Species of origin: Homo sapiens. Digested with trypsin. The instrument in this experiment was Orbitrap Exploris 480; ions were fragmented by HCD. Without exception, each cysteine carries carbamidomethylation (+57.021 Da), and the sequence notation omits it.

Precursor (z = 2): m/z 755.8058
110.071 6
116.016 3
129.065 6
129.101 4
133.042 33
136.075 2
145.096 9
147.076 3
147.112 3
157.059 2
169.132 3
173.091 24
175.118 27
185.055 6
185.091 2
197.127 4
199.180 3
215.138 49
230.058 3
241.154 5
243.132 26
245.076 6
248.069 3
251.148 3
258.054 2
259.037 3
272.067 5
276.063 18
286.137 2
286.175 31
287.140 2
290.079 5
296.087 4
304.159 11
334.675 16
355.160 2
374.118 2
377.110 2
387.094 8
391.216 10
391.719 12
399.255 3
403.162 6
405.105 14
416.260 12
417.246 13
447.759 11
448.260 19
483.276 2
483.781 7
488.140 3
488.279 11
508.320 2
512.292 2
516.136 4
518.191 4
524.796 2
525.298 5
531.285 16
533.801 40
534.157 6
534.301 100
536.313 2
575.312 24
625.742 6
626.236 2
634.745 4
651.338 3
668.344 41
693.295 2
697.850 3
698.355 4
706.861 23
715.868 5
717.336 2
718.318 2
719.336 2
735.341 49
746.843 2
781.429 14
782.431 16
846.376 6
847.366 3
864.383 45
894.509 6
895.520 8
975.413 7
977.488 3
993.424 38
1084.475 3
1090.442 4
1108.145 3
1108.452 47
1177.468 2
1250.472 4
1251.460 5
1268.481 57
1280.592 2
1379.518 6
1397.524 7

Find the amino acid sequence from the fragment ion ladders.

The precursor at m/z 755.8058, charge 2+, has a neutral mass of 1509.597 Da.

For the y series, read from the C-terminus and start from water plus a proton (19.018):
y1 175.118: +156.100 = R
y2 304.159: +129.041 = E
y3 417.246: +113.087 = L/I
y4 488.279: +71.033 = A
y5 575.312: +87.033 = S
y6 735.341: +160.029 = C(+57.02)
y7 864.383: +129.042 = E
y8 993.424: +129.041 = E
y9 1108.452: +115.028 = D
y10 1268.481: +160.029 = C(+57.02)
y11 1397.524: +129.043 = E
Final y -> MH+: 113.08 = L/I

b ladder as read from the N-terminus, with a proton (1.007) as the base:
b2 243.132: +242.125 = possibly E + L/I, or K + N
b3 403.162: +160.030 = C(+57.02)
b4 518.191: +115.029 = D

Spectrum assigned to LECDEECSALER (calc. 1509.608 Da). Note that the steps do not separate L from I.

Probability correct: 99%
Assigned peaks: 133.04 [C(cam) immonium] | 175.12 [y1] | 215.14 [a2] | 230.06 [int. CS-18] | 243.13 [b2] | 245.08 [int. DE] | 248.07 [int. CS] | 272.07 [int. EC-18] | 276.06 [int. CD] | 290.08 [int. EC] | 304.16 [y2] | 374.12 [int. DEE] | 377.11 [int. ECS] | 387.09 [int. ECD-18] | 403.16 [b3] | 405.11 [int. ECD] | 417.25 [y3] | 488.28 [y4] | 518.19 [b4] | 575.31 [y5] | 625.74 [y10-18^2+] | 626.24 [y10-17^2+] | 634.75 [y10^2+] | 717.34 [y6-18] | 718.32 [y6-17] | 735.34 [y6] | 846.38 [y7-18] | 864.38 [y7] | 975.41 [y8-18] | 993.42 [y8] | 1090.44 [y9-18] | 1108.45 [y9] | 1250.47 [y10-18] | 1251.46 [y10-17] | 1268.48 [y10] | 1379.52 [y11-18] | 1397.52 [y11]